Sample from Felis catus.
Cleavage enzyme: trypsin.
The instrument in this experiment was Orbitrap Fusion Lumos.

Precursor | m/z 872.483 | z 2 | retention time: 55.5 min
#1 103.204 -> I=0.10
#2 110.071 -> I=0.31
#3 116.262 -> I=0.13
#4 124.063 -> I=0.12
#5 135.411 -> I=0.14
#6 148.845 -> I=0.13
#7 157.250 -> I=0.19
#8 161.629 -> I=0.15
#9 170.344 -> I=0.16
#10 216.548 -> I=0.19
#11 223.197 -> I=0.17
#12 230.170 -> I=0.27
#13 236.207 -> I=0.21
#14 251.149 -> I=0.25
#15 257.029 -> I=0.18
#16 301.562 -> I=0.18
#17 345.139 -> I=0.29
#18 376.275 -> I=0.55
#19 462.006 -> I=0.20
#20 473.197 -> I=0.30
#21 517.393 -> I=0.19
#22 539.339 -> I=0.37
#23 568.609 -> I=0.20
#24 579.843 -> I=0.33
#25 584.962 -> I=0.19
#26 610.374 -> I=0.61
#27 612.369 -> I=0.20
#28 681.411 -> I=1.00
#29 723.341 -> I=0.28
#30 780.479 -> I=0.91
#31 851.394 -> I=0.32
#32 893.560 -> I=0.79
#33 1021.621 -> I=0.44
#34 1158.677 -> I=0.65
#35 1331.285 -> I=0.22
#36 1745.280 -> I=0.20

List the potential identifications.
1) TNEQIHQLVAAYK[TMT6plex] [firm]

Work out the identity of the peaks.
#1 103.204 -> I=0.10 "?"
#2 110.071 -> I=0.31 "Imm-H"
#3 116.262 -> I=0.13 "?"
#4 124.063 -> I=0.12 "?"
#5 135.411 -> I=0.14 "?"
#6 148.845 -> I=0.13 "?"
#7 157.250 -> I=0.19 "?"
#8 161.629 -> I=0.15 "?"
#9 170.344 -> I=0.16 "?"
#10 216.548 -> I=0.19 "?"
#11 223.197 -> I=0.17 "?"
#12 230.170 -> I=0.27 "tag ion"
#13 236.207 -> I=0.21 "?"
#14 251.149 -> I=0.25 "internal IH"
#15 257.029 -> I=0.18 "?"
#16 301.562 -> I=0.18 "?"
#17 345.139 -> I=0.29 "b3"
#18 376.275 -> I=0.55 "y1"
#19 462.006 -> I=0.20 "?"
#20 473.197 -> I=0.30 "b4"
#21 517.393 -> I=0.19 "?"
#22 539.339 -> I=0.37 "y2"
#23 568.609 -> I=0.20 "?"
#24 579.843 -> I=0.33 "y8++"
#25 584.962 -> I=0.19 "?"
#26 610.374 -> I=0.61 "y3"
#27 612.369 -> I=0.20 "?"
#28 681.411 -> I=1.00 "y4"
#29 723.341 -> I=0.28 "b6"
#30 780.479 -> I=0.91 "y5"
#31 851.394 -> I=0.32 "b7"
#32 893.560 -> I=0.79 "y6"
#33 1021.621 -> I=0.44 "y7"
#34 1158.677 -> I=0.65 "y8"
#35 1331.285 -> I=0.22 "?"
#36 1745.280 -> I=0.20 "?"

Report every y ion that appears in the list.
y1, y2, y3, y4, y5, y6, y7 and y8.

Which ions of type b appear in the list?
b3, b4, b6 and b7.

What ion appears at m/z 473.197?
You are looking at b4 at m/z 473.197, which corresponds to the first 4 residues (TNEQ), charge 1+.

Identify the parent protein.
Annexin (ANXA6, A0ABI7Y8N5), residues 190 to 202.